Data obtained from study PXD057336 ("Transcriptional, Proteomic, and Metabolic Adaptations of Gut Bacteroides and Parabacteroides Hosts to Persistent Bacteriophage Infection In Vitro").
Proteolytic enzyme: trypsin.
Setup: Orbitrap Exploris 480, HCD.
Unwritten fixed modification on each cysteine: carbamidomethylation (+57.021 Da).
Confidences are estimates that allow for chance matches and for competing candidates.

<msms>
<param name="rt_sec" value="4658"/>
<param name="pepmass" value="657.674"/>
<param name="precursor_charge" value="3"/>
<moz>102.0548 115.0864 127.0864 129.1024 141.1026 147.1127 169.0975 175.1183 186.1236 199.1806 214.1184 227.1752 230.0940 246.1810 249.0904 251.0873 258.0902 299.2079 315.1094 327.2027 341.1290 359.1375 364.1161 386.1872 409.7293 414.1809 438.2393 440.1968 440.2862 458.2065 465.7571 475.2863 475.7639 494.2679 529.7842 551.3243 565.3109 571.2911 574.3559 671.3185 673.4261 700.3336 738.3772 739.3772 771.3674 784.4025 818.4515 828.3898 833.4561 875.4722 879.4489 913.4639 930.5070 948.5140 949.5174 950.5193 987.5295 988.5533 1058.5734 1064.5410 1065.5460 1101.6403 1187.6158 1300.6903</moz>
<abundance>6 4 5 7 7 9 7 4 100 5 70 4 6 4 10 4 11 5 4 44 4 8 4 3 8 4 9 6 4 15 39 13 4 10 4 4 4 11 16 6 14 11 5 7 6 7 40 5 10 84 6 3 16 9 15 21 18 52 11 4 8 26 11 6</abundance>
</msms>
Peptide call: NVPCTVIEAGPCVVTQVK, 99%
Mods: only the fixed ones; Chemical formula: C84H143N23O27S2; Matched intensity: 51%; Bond coverage: 12 of 17; Precursor neutral mass: 1970.000 Da; Residues whose order the peaks leave open: N1-V2, P3-V6, T15-Q16
Labelled peaks: 186.1236 a2; 214.1184 b2; 465.7571 y8++; 987.5295 y9; 930.5070 y8; 574.3559 y5; 458.2065 VPCT internal; 673.4261 y6; 475.2863 y4; 258.0902 PC internal; 1058.5734 y10; 571.2911 PCTVI internal; 700.3336 PCTVIE internal; 1187.6158 y11; 833.4561 y7; 494.2679 y9++; 147.1127 y1; 359.1375 PCT internal; 129.1024 y1-H2O; 784.4025 b7; 102.0548 imm(E); 879.4489 y16++; 1300.6903 y12; 230.0940 PC-CO internal; 671.3185 b6; 246.1810 y2; 315.1094 GPC internal; 414.1809 GPCV internal; 529.7842 y10++; 341.1290 PCT-H2O internal
Likely co-fragmented peptide: NVLLGPGVNIYR/2 at m/z 657.88, with 175.1183 y1; 327.2027 b3; 440.2862 b4; 565.3109 y4; 818.4515 y7; 875.4722 y8; 988.5533 y9; 1101.6403 y10